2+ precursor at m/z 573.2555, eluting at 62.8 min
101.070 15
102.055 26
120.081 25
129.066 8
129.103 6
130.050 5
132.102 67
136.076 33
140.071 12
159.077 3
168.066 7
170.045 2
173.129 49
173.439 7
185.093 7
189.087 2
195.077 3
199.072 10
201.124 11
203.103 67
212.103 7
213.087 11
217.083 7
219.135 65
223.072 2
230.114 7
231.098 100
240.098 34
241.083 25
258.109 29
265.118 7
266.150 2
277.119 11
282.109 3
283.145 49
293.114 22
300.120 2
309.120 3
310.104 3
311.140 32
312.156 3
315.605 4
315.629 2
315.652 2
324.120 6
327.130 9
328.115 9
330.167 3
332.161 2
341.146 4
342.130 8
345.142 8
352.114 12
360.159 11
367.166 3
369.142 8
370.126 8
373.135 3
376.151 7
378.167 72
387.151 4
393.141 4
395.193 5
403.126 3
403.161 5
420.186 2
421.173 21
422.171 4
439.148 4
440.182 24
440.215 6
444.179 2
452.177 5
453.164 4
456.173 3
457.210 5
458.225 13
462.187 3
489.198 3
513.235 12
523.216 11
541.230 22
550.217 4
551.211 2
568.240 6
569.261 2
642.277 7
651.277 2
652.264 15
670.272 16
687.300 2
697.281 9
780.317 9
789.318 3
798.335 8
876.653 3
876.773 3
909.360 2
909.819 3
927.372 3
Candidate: TEFYEQESI (very high)
Formula: C51H72N10O20
Monoisotopic mass: 1144.4924 Da
Error: +3.5 ppm
Explained intensity: 75%
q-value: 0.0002
Protein: Transformation/transcription domain-associated protein (TRRAP, Q9Y4A5)
Location: 2729-2737
Precursor neutral mass: 1144.496 Da
Stretches of unproven order: T1-E2
Annotation: 231.098 b2, 378.167 b3, 203.103 a2, 132.102 y1, 219.135 y2, 283.145 internal FY-CO, 240.098 internal EQ-H2O, 136.076 immonium Y, 311.140 internal FY, 258.109 internal EQ, 102.055 immonium E, 120.081 immonium F, 440.182 internal EFY, 293.114 internal YE, 541.230 b4, 421.173 internal YEQ, 670.272 b5, 101.070 immonium Q, 652.264 b5-H2O, 458.225 y4-H2O, 513.235 a4, 213.087 b2-H2O, 201.124 y2-H2O, 360.159 b3-H2O, 523.216 b4-H2O, 277.119 internal EF, 199.072 internal ES-H2O, 327.130 internal QES-H2O, 780.317 b6-H2O, 369.142 internal EQE-H2O, 798.335 b6, 345.142 internal QES, 265.118 internal YE-CO, 217.083 internal ES, 642.277 a5, 230.114 internal EQ-CO, 568.240 internal FYEQ, 403.161 internal YEQ-H2O, 550.217 internal YEQE, 422.171 internal EFY-H2O, 387.151 internal EQE, 927.372 b7, 330.167 y3-H2O, 909.360 b7-H2O, 189.087 internal ES-CO

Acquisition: Organism of origin: Homo sapiens. Digestion protocol: none (no protease). The instrument used was Orbitrap Fusion.